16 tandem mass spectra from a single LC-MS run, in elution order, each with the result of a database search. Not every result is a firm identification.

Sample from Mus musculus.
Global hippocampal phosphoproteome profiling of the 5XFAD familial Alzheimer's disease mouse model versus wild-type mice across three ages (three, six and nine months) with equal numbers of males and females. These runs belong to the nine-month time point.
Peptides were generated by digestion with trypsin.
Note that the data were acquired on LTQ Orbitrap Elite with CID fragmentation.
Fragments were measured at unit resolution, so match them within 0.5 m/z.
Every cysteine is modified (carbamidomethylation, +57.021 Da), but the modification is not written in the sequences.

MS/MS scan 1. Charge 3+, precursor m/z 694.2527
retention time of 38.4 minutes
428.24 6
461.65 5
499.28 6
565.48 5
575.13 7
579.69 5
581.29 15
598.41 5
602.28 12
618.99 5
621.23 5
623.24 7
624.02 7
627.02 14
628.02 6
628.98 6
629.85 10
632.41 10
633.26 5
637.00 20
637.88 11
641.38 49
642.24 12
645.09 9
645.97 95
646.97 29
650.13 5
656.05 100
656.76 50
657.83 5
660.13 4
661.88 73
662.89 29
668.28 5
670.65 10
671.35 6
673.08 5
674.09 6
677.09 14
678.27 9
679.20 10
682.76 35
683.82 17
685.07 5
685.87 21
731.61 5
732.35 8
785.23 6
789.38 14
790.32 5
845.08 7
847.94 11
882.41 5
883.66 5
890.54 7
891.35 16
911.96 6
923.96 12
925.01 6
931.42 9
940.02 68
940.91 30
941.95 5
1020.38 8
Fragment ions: y10^2+ (602.28) | y14^2+ (789.38) | y17^2+ +GDE (940.02) | y17^3+ (627.02) | y18^3+ +M (670.65) | y7-H2O (882.41) | y13-H3PO4^2+ (682.76) | prec-H3PO4^3+ (661.88)
Candidate: AMGDEDSGDSDTS[+79.9663]PKPS[+79.9663]PK - less likely, 30% / AMGDEDSGDS[+79.9663]DTS[+79.9663]PKPSPK - less likely, 20% / AMGDEDS[+79.9663]GDSDTS[+79.9663]PKPSPK - less likely, 15% / AMGDEDSGDS[+79.9663]DTSPKPS[+79.9663]PK - less likely, 5% / something unlisted - less likely, 30%
The doubt is over which residue is modified.

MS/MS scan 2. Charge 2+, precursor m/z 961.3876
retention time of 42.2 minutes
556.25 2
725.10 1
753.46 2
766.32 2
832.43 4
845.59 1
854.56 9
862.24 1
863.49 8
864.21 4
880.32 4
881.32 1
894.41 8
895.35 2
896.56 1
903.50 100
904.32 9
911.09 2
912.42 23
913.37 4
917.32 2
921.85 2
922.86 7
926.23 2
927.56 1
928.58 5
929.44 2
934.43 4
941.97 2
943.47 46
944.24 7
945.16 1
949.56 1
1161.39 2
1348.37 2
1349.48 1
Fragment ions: y7 (880.32) | y16^2+ (832.43) | y7-NH3 (863.49) | prec-H3PO4^2+ (912.42) | y7 M+1 (881.32)
Candidate: EEGTGESAGGS[+79.9663]PARS[+79.9663]LTR - about even, 55% / EEGTGESAGGS[+79.9663]PARSLT[+79.9663]R - less likely, 25% / something unlisted - less likely, 20%
The doubt is over which residue is modified.

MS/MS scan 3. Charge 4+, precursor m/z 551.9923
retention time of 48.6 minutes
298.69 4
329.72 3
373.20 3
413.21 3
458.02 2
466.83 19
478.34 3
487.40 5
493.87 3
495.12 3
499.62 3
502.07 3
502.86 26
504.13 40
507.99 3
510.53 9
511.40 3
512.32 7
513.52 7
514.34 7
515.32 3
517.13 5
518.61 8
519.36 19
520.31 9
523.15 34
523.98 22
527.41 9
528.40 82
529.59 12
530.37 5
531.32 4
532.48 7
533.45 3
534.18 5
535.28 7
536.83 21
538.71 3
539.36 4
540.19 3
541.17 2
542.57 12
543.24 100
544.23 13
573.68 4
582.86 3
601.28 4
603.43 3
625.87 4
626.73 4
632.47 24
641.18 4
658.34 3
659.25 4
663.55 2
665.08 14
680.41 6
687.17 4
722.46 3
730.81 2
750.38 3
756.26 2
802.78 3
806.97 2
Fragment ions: y7 (601.28) | y8 +G (658.34) | b10-H3PO4^2+ (502.86)
Candidate: NHPGSDTS[+79.9663]PEAEASSGGGGVALK - more likely than not, 70% / NHPGSDT[+79.9663]SPEAEASSGGGGVALK - less likely, 10% / NHPGS[+79.9663]DTSPEAEASSGGGGVALK - less likely, 10% / something unlisted - less likely, 10%
The doubt is over which residue is modified.
Protein's organism: Mus musculus

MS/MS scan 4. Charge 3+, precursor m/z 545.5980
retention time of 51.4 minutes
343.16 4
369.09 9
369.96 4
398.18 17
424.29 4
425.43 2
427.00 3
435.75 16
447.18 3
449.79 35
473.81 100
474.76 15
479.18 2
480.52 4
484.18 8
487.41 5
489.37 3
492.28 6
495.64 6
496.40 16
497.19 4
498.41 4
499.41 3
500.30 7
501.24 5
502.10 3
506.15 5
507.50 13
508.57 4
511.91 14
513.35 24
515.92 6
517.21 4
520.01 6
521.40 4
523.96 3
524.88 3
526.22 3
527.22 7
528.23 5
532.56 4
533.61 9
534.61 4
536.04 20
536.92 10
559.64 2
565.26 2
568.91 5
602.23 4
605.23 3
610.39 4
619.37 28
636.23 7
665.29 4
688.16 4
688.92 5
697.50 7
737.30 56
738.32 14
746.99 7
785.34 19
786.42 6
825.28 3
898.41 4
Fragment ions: y5 (636.23) | y6 +T (737.30) | y6^2+ (369.09) | y11^2+ (619.37) | b5 (398.18) | b9 (785.34) | b10 +I (898.41) | b10^2+ (449.79) | prec-H3PO4^3+ (513.35) | y6 M+1 (738.32) | b9 M+1 (786.42)
Candidate: AAVGVTGNDITT[+79.9663]PPNK - highly likely, 90%
PTMs: phosphorylation on T12; Protein's organism: Mus musculus; Order not shown by the fragments: A1-V5, T6-D9, T12-K16

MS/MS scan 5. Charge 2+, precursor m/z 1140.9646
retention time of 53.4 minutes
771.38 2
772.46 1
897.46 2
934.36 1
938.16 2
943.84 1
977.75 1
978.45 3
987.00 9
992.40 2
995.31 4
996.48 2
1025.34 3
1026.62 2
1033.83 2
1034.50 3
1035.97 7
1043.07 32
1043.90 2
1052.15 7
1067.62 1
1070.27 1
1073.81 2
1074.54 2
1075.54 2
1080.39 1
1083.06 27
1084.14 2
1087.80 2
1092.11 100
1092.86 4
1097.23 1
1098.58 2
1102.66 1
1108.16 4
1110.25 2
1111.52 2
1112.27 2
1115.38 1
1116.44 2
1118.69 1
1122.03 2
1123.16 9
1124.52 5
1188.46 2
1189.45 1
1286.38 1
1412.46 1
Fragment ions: y6 (771.38) | y8 +GS[+79.9663] (995.31) | y9 +D (1110.25) | b10 (1043.07) | y18-H3PO4^2+ (987.00) | b10-H2O (1025.34) | prec-H3PO4^2+ (1092.11) | y6 M+1 (772.46) | y8 M+1 (996.48) | b10 M+1 (1043.90)
Candidate: LPSS[+79.9663]SSEMGSQDGS[+79.9663]PLRETR - less likely, 30% / LPSSS[+79.9663]SEMGSQDGS[+79.9663]PLRETR - less likely, 20% / LPSSSS[+79.9663]EMGSQDGS[+79.9663]PLRETR - less likely, 20% / LPSSSSEMGS[+79.9663]QDGS[+79.9663]PLRETR - less likely, 10% / something unlisted - less likely, 20%
The doubt is over which residue is modified.

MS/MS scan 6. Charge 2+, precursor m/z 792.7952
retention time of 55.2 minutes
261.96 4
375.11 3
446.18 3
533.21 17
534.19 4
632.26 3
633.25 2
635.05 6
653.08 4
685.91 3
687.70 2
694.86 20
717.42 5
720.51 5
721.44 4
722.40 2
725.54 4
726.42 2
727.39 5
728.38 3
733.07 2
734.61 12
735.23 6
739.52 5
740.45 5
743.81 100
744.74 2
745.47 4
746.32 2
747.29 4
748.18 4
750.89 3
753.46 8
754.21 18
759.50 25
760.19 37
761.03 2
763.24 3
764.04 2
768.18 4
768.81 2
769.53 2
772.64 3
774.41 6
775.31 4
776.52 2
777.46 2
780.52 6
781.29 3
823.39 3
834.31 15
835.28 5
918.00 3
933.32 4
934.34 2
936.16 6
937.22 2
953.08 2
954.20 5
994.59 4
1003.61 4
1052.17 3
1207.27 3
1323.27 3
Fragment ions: y2 +SR (261.96) | y3 +I (375.11) | y4 +A (446.18) | y5 +S (533.21) | y6 +V (632.26) | y7 +D (747.29) | y8 +S (834.31) | y9 +V (933.32) | b8 (953.08) | b9 +V (1052.17) | b12 +SAI (1323.27) | b6-H3PO4 (653.08) | b6-H2O (733.07) | b9-H3PO4 (954.20) | prec-H3PO4^2+ (743.81) | y5 M+1 (534.19) | y8 M+1 (835.28) | y9 M+1 (934.34)
Candidate: S[+79.9663]SDS[+79.9663]DVSDVSAISR - about even, 40% / S[+79.9663]S[+79.9663]DSDVSDVSAISR - less likely, 35% / SS[+79.9663]DS[+79.9663]DVSDVSAISR - less likely, 25%
The doubt is over which residue is modified.
Protein's organism: Mus musculus

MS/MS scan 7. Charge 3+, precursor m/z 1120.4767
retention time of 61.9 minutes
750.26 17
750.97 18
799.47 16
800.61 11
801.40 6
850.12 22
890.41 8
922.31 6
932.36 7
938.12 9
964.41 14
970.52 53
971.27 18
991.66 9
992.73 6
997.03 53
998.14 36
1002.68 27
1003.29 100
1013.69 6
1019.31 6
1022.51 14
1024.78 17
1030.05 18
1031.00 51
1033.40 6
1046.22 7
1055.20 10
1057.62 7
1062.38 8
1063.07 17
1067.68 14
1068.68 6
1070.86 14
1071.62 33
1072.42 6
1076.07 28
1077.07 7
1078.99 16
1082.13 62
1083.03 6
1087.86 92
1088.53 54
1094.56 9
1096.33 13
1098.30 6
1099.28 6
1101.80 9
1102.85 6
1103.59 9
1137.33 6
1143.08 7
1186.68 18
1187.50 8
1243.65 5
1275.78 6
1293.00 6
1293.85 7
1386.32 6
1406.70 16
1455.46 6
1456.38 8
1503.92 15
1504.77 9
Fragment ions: y13^2+ (799.47) | y14^2+ +T (850.12) | y20^2+ (1186.68) | y22^2+ +TI (1293.85) | y24^2+ +PE (1406.70) | y26^2+ +PP (1503.92) | y26^3+ (1003.29) | y28^3+ +DT[+79.9663] (1101.80) | b20^2+ (1082.13) | b9-H3PO4 (890.41) | b19-H2O^2+ (1022.51) | prec-H3PO4^3+ (1087.86)
Candidate: GDT[+79.9663]PPPETITDTNLETPSDTERQDQS[+79.9663]VQK - about even, 40% / GDT[+79.9663]PPPETITDTNLETPS[+79.9663]DTERQDQSVQK - less likely, 35% / GDT[+79.9663]PPPETITDTNLETPSDT[+79.9663]ERQDQSVQK - less likely, 10%
The doubt is over which residue is modified.
Protein's organism: Mus musculus

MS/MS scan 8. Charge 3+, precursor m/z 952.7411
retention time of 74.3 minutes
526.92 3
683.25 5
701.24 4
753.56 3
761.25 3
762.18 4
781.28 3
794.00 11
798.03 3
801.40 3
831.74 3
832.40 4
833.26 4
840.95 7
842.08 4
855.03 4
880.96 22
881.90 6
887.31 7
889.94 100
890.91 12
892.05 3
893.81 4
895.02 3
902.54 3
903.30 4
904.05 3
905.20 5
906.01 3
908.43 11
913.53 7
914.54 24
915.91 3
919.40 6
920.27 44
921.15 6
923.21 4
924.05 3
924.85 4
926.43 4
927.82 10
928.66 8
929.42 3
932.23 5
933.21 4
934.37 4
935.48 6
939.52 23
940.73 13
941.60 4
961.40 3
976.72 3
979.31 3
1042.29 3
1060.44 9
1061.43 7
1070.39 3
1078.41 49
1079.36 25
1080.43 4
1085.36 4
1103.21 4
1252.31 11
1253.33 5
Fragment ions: y7 (887.31) | y9 +PT (1085.36) | y10 +S[+79.9663] (1252.31) | y16^2+ (889.94) | y17^2+ +V (939.52) | b7 (701.24) | b9 +DY (979.31) | y16-H2O^2+ (880.96) | b9-H2O (961.40) | b10-H2O (1060.44) | b16-H2O^2+ (794.00) | b10 or y19^2+ (1078.41) | prec-H3PO4^3+ (920.27) | y10 M+1 (1253.33)
Candidate: TEATQGLDYVPSAGTIS[+79.9663]PTSS[+79.9663]LEEDK - less likely, 30% / TEATQGLDYVPSAGTIS[+79.9663]PTS[+79.9663]SLEEDK - less likely, 25% / TEATQGLDYVPSAGT[+79.9663]IS[+79.9663]PTSSLEEDK - less likely, 5% / TEATQGLDYVPS[+79.9663]AGTIS[+79.9663]PTSSLEEDK - less likely, 5% / something unlisted - less likely, 35%
The doubt is over which residue is modified.

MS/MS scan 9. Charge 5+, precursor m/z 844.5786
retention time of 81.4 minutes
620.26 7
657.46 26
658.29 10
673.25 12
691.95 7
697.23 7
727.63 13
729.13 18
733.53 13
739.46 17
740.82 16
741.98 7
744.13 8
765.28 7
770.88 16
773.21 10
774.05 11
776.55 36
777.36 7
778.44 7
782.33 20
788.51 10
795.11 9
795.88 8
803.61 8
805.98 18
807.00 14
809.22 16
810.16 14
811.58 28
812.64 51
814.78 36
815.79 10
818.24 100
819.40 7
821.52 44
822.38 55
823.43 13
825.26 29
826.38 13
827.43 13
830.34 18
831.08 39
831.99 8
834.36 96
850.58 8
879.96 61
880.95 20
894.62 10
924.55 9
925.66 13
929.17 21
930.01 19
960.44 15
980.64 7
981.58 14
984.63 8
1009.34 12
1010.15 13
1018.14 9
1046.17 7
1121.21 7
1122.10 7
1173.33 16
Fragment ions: y14^2+ (822.38) | y15^2+ +D (879.96) | b19^2+ (1018.14) | y13-H3PO4^2+ (691.95) | y15-H3PO4^2+ (831.08)
Candidate: QS[+79.9663]PDHPTLGASVLHITENGPTEVDYS[+79.9663]PSDIQDSSLSHK - less likely, 35% / QS[+79.9663]PDHPTLGASVLHITENGPTEVDYSPS[+79.9663]DIQDSSLSHK - less likely, 10% / QS[+79.9663]PDHPTLGASVLHITENGPTEVDYSPSDIQDSSLS[+79.9663]HK - less likely, 5% / QS[+79.9663]PDHPTLGASVLHITENGPTEVDYSPSDIQDSS[+79.9663]LSHK - less likely, 5% / something unlisted - about even, 45%
The doubt is over which residue is modified.

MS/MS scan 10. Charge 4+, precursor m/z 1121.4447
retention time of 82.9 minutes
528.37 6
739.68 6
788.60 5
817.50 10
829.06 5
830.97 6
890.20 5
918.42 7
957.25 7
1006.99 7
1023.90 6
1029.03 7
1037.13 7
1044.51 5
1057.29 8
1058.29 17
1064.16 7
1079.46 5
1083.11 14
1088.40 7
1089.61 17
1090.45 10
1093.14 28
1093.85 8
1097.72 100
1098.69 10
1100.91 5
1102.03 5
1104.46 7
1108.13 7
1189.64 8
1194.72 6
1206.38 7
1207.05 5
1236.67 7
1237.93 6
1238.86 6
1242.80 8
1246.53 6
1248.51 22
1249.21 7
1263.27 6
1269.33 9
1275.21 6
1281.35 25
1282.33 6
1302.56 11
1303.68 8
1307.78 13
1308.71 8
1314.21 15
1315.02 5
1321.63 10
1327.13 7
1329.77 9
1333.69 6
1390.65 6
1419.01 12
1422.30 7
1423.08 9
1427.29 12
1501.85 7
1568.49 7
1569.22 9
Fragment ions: no assignments
Candidate: no peptide assigned

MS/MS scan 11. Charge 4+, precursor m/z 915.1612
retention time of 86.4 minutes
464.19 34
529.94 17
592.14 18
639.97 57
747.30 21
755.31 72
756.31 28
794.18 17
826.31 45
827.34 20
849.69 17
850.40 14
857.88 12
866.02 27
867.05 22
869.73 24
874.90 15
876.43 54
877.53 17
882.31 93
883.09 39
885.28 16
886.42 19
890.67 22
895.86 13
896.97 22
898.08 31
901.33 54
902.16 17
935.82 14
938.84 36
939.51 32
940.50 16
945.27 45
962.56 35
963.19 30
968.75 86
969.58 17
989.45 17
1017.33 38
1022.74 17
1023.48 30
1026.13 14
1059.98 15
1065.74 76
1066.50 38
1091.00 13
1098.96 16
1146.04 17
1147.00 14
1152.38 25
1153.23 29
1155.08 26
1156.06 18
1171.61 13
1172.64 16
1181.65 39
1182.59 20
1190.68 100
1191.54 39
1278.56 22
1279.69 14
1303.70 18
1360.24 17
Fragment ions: y4 (464.19) | y5 +Q (592.14) | y6 +Y (755.31) | y7 +A (826.31) | y8 +I (939.51) | y10 +EI (1181.65) | y11 +P (1278.56) | b17^2+ (1017.33) | b19^2+ +YI (1155.08) | b20^2+ +A (1190.68) | b22^2+ +PE (1303.70) | b23^2+ +I (1360.24) | b25^3+ +IA (968.75) | b27^3+ +YQ (1065.74) | b29^3+ +PY (1152.38) | y18-H3PO4^2+ (989.45) | b19-H2O^2+ (1146.04) | b16^3+ or y11^2+ (639.97) | prec-H3PO4^4+ (890.67) | y6 M+1 (756.31) | y7 M+1 (827.34) | y8 M+1 (940.50) | y10 M+1 (1182.59) | y11 M+1 (1279.69)
Candidate: EHM[+15.9949]MDGVTTRTFCGT[+79.9663]PDYIAPEIIAYQPYGK - about even, 50% / EHM[+15.9949]MDGVT[+79.9663]TRTFCGTPDYIAPEIIAYQPYGK - less likely, 10% / EHMM[+15.9949]DGVTTRT[+79.9663]FCGTPDYIAPEIIAYQPYGK - less likely, 5% / EHM[+15.9949]MDGVTT[+79.9663]RTFCGTPDYIAPEIIAYQPYGK - less likely, 5% / something unlisted - less likely, 30%
The doubt is over which residue is modified.

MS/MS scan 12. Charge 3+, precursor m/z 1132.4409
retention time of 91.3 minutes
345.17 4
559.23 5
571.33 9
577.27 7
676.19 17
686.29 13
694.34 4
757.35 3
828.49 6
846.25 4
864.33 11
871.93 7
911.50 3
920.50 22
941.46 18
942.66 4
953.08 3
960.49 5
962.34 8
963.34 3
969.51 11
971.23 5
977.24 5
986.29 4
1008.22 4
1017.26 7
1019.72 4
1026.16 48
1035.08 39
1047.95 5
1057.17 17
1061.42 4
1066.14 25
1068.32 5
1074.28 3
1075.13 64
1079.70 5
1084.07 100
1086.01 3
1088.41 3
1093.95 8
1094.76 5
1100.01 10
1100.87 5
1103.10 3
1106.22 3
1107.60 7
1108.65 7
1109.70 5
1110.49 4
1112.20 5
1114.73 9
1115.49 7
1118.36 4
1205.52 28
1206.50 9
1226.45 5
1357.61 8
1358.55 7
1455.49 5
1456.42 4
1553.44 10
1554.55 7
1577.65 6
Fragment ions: no assignments
Candidate: no confident match

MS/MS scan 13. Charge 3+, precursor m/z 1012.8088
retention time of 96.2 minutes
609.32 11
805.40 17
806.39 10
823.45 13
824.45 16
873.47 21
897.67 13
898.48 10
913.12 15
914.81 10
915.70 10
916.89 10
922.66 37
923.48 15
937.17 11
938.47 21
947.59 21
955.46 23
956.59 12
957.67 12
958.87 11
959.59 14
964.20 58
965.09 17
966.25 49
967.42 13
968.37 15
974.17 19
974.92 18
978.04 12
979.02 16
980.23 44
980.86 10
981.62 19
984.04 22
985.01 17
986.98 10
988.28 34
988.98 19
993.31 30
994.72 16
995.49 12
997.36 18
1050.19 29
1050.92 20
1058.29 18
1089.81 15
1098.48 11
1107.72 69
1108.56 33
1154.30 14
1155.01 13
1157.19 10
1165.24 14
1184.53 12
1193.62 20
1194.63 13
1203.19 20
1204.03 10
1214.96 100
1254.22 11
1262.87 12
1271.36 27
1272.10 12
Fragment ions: y8 (959.59) | y15^2+ (922.66) | y16^2+ +S (966.25) | y18^2+ +PA (1050.19) | y19^2+ +D (1107.72) | y21^2+ +TI (1214.96) | b6 (609.32) | b8 +TI (823.45) | b9 +D (938.47) | b12 +PAS (1193.62) | b22^2+ (1203.19) | b8-H2O (805.40) | b22-H3PO4^2+ (1154.30) | prec-H3PO4^3+ (980.23) | b8-H2O M+1 (806.39) | b12 M+1 (1194.63)
Candidate: ADLPVITIDPASPQS[+79.9663]PES[+79.9663]VDLVNEELK - more likely than not, 75% / ADLPVITIDPAS[+79.9663]PQS[+79.9663]PESVDLVNEELK - less likely, 10%
The doubt is over which residue is modified.
Protein's organism: Mus musculus

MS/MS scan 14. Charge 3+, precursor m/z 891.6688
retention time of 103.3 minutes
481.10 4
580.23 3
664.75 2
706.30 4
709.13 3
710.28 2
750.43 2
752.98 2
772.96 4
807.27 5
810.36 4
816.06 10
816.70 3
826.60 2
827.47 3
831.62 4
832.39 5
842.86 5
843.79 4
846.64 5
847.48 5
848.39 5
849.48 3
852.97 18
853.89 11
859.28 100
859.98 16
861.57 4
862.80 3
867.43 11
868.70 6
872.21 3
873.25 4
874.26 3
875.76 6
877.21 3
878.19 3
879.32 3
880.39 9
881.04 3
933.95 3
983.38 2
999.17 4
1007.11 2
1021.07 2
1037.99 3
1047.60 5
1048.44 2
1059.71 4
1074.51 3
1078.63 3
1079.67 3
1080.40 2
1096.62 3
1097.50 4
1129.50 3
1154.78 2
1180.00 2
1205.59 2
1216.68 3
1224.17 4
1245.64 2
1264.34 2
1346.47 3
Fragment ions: y4 (481.10) | y5 +V (580.23) | y9 (1129.50) | b14^2+ (816.06) | prec-H3PO4^3+ (859.28)
Candidate: S[+79.9663]GS[+79.9663]YDEASEEITDSFWEVGNYK - less likely, 15% / S[+79.9663]GSYDEAS[+79.9663]EEITDSFWEVGNYK - less likely, 15% / S[+79.9663]GSYDEASEEIT[+79.9663]DSFWEVGNYK - less likely, 10% / SGSYDEAS[+79.9663]EEIT[+79.9663]DSFWEVGNYK - less likely, 10% / something unlisted - about even, 50%
The doubt is over which residue is modified.

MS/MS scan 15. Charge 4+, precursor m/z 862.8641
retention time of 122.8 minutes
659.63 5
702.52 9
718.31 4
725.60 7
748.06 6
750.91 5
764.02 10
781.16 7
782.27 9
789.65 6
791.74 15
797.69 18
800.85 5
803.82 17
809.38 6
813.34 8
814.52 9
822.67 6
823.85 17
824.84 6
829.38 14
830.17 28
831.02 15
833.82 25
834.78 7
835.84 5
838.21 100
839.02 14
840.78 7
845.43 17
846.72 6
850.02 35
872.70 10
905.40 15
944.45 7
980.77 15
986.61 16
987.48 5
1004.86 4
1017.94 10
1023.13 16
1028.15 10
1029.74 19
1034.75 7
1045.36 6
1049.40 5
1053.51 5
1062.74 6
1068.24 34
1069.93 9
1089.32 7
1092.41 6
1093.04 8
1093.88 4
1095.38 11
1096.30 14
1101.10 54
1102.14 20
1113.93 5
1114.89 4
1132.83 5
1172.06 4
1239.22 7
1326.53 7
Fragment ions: no assignments
Candidate: no reliable match

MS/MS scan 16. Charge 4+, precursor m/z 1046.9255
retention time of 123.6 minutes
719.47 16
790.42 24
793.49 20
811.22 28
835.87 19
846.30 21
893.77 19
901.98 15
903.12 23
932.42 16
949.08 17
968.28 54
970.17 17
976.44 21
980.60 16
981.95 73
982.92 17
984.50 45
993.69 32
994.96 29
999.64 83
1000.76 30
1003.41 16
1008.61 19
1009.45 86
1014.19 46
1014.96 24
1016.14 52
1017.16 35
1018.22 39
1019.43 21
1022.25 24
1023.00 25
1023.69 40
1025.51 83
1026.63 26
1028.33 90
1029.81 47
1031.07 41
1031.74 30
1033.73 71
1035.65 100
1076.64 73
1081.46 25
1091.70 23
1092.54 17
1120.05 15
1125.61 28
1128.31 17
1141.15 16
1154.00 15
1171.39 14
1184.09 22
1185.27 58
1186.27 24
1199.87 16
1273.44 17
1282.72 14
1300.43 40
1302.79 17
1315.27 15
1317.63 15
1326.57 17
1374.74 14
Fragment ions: no assignments
Candidate: unidentified